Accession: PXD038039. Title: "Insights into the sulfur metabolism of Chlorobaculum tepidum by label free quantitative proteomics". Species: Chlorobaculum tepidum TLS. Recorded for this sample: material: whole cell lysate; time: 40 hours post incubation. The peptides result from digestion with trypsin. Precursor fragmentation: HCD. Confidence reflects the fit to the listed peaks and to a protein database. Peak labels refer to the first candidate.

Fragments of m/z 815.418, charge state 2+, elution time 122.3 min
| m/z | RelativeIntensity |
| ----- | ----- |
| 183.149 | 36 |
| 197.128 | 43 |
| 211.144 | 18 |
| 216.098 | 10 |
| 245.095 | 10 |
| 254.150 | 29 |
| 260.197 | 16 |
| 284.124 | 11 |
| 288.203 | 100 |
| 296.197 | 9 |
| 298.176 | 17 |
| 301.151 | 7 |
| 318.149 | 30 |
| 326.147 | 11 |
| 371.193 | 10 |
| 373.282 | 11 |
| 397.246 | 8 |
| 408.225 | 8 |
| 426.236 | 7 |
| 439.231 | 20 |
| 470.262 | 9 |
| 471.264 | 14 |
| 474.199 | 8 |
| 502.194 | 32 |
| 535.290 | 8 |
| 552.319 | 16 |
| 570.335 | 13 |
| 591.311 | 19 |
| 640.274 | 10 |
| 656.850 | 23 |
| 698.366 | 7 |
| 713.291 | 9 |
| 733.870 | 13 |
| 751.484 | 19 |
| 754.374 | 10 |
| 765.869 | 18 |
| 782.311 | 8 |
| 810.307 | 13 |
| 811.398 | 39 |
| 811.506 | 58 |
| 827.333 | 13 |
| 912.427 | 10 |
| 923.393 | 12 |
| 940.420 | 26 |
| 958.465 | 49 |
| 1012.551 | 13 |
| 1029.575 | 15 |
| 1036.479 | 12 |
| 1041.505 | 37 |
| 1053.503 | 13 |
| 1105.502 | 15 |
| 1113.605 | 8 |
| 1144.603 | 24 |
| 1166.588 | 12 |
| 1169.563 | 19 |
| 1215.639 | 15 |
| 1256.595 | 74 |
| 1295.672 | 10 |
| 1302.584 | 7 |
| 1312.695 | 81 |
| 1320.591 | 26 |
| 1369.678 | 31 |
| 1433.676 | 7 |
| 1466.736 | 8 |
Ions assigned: 260.20 -> y2 | 373.28 -> y3 | 811.51 -> y7 | 1029.58 -> y8 | 1144.60 -> y9 | 1215.64 -> y10 | 1312.70 -> y11 | 656.85 -> y11++ | 318.15 -> b3 | 1012.55 -> y8-NH3 | 1295.67 -> y11-NH3 | 254.15 -> b3-CH4SO | 284.12 -> internal PAD | 326.15 -> internal PNN | 439.23 -> internal PNNL | 502.19 -> internal PADW(+31.99) | 552.32 -> internal PNNLL | 713.29 -> internal PADW(+31.99)PN
Sequence: VAM(+15.99)PADW(+31.99)PNNLLIK [90%]
Modifications: oxidation on M3 and dioxidation on W7 | Chemical formula: C73H116N18O22S | Monoisotopic mass: 1628.8232 Da | Share of listed intensity explained: 33% | Backbone bonds with an ion: 7 of 13 | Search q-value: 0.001 | Source protein: Peroxiredoxin (CT1747, Q8KBN8) | Location: 162-175 | Precursor neutral mass: 1628.821 Da | Residues whose order the peaks leave open: V1-M3, P8-L11, I13-K14